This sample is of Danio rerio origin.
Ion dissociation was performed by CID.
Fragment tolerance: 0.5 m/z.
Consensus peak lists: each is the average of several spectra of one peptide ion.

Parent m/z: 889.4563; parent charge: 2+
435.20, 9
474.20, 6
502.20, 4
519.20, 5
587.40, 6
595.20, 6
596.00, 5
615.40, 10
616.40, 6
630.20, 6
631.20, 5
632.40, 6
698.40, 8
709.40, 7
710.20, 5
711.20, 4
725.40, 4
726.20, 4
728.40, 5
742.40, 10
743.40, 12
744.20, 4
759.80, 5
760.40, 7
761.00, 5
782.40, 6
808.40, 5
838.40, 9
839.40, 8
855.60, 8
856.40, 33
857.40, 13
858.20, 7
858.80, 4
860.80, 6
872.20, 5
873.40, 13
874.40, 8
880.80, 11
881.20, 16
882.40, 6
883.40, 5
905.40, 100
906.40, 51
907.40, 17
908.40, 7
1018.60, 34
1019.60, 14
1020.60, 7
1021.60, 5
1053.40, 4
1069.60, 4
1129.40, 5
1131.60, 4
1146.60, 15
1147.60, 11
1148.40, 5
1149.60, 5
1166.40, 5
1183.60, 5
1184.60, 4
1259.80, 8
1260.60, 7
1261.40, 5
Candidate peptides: {"LGANYLQLPVNC(+57.02)PYR": "99%"}
Mods: carbamidomethylation on C12
Formula: C80H124N22O22S
Calculated monoisotopic mass: 1776.8981 Da
Protein match: Catalase (cat, Q9PT92)
Location: 366-380
Residues whose order the peaks leave open: L1-Y5, P13-R15
Ion assignments: 435.20 is y3, 595.20 is y4, 709.40 is y5, 808.40 is y6, 905.40 is y7, 1018.60 is y8, 1146.60 is y9, 1259.80 is y10, 519.20 is b5, 632.40 is b6, 760.40 is b7, 873.40 is b8, 1069.60 is b10, 1183.60 is b11, 502.20 is b5-NH3, 615.40 is b6-NH3, 742.40 is b7-H2O, 743.40 is b7-NH3, 855.60 is b8-H2O, 856.40 is b8-NH3, 857.40 is b8-NH3 M+1, 874.40 is b8 M+1, 906.40 is y7 M+1, 1019.60 is y8 M+1, 1147.60 is y9 M+1, 1184.60 is b11 M+1